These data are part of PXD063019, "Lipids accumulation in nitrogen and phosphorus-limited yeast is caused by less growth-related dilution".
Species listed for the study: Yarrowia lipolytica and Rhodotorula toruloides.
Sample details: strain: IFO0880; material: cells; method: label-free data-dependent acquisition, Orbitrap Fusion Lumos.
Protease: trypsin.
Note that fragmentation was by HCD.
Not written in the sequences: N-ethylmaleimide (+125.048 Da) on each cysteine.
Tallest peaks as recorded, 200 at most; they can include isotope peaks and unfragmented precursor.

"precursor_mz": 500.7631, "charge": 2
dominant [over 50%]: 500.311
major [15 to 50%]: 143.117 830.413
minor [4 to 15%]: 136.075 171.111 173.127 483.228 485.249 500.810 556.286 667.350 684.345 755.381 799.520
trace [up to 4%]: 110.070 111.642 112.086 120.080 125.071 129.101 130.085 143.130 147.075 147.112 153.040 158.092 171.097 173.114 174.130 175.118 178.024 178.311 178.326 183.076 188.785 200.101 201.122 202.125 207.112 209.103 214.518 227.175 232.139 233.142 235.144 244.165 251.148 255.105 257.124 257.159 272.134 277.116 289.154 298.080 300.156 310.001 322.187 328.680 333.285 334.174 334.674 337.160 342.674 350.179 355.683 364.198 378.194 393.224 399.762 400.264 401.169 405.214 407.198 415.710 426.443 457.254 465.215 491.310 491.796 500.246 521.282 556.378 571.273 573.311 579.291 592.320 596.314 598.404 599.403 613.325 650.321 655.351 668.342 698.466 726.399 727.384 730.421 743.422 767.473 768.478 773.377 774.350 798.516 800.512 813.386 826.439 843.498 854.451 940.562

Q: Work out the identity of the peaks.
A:
147.075 → y2
483.228 → y5
596.314 → y6
667.350 → y7
830.413 → y8
415.710 → y8^2+
171.111 → b2
334.174 → b3
405.214 → b4
655.351 → b6
726.399 → b7
854.451 → b8
257.124 → y3-H2O
579.291 → y6-NH3
650.321 → y7-NH3
813.386 → y8-NH3
407.198 → y8-NH3^2+
143.117 → a2
200.101 → int. AQ
209.103 → int. HA
251.148 → int. LH
322.187 → int. ALH
337.160 → int. HAQ
393.224 → int. ALHA
485.249 → int. YALH
110.070 → H immonium
136.075 → Y immonium

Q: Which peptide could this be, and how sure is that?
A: AVYALHAQAG [99%]